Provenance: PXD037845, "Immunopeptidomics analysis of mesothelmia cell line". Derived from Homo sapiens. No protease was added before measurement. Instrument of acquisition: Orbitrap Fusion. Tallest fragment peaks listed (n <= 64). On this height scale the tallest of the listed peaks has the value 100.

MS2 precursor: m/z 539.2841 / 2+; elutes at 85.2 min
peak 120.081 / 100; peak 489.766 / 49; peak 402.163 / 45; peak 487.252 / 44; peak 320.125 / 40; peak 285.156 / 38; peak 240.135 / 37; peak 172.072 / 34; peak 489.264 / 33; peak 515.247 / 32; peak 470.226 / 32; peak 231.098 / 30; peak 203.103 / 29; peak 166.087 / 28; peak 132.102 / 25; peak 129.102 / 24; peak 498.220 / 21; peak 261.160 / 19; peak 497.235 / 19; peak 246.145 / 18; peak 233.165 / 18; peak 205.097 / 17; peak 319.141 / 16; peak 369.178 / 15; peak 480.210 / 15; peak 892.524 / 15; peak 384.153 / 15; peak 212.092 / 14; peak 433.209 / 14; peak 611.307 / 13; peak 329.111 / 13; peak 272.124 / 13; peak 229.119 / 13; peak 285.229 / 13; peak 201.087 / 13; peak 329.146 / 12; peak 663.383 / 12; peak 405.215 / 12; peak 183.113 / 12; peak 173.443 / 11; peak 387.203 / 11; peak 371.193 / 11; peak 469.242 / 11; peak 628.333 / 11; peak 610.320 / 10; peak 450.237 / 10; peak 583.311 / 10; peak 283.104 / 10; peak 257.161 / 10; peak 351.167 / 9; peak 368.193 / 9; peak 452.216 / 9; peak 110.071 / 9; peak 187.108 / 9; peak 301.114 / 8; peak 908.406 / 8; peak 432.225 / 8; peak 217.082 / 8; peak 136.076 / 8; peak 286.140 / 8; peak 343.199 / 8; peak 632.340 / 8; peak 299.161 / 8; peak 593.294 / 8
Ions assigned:
y1 +I	132.102
y2 +N	246.145
y4 +FG	450.237
b2 +TE	231.098
b4 +NG	402.163
b5 +I	515.247
b6 +I	628.333
y2-NH3	229.119
y3-H2O	285.156
y3-NH3	286.140
y4-H2O	432.225
y4-NH3	433.209
b4-H2O	384.153
b5-H2O	497.235
b5-NH3	498.220
b6-H2O	610.320
b6-NH3	611.307
a2	203.103
a5	487.252
int(ENG-H2O)	283.104
int(ENG)	301.114
int(FGN)	319.141
F immonium	120.081
Leading candidate: TENGIIFGNI 0.99
Monoisotopic mass: 1076.5502 Da | Matched intensity: 45% | Cleavages seen: 6 of 9 | Protein match: Coatomer subunit beta (COPB1, P53618) | Protein positions: 794-803 | Species: Homo sapiens | Precursor neutral mass: 1076.554 Da | Stretches of unproven order: T1-E2, N3-G4, F7-G8